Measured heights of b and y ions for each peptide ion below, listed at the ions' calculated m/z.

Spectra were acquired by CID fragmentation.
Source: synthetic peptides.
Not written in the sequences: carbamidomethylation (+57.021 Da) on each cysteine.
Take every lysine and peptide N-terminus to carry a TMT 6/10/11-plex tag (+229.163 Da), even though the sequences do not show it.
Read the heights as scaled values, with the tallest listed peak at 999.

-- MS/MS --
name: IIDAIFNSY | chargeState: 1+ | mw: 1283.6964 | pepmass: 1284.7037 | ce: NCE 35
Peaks
456.338 | 100 (b2); 571.365 | 999 (b3); 642.402 | 689 (b4); 755.486 | 939 (b5); 902.555 | 649 (b6); 942.457 | 20 (y8); 1016.598 | 669 (b7); 1103.630 | 559 (b8)

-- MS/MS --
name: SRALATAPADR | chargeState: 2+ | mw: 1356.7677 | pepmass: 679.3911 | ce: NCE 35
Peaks
317.202 | 10 (b1); 450.777 | 30 (b7 2+); 458.236 | 100 (y4); 473.303 | 70 (b2); 499.303 | 30 (b8 2+); 521.294 | 30 (y10 2+); 529.273 | 40 (y5); 534.822 | 40 (b9 2+);
544.340 | 20 (b3); 592.335 | 769 (b10 2+); 630.321 | 90 (y6); 657.424 | 280 (b4); 701.358 | 40 (y7); 728.462 | 40 (b5); 814.442 | 50 (y8); 829.509 | 30 (b6);
885.479 | 120 (y9); 900.546 | 180 (b7); 1041.580 | 20 (y10); 1068.636 | 50 (b9); 1183.663 | 999 (b10)

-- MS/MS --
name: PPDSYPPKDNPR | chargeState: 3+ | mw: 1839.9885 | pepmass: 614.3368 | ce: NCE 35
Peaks
175.119 | 20 (y1); 272.172 | 50 (y2); 327.223 | 10 (b1); 386.215 | 370 (y3); 424.276 | 20 (b2); 478.280 | 20 (y6 2+); 501.242 | 30 (y4); 526.806 | 230 (y7 2+);
539.303 | 509 (b3); 626.335 | 60 (b4); 651.854 | 519 (y9 2+); 670.884 | 30 (b8 2+); 709.367 | 30 (y10 2+); 728.398 | 999 (b9 2+); 757.894 | 70 (y11 2+); 785.419 | 180 (b10 2+);
789.398 | 120 (b5); 833.946 | 80 (b11 2+); 858.500 | 10 (y5); 955.552 | 40 (y6); 1052.605 | 60 (y7)

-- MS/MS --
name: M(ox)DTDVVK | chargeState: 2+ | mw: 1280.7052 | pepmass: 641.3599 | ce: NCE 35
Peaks
345.223 | 10 (y4 2+); 376.276 | 450 (y1); 377.206 | 130 (b1); 395.747 | 10 (y5 2+); 475.344 | 210 (y2); 492.233 | 340 (b2); 574.413 | 999 (y3); 593.280 | 230 (b3);
689.440 | 120 (y4); 708.307 | 539 (b4); 790.487 | 659 (y5); 807.376 | 110 (b5); 905.514 | 220 (y6); 906.444 | 250 (b6)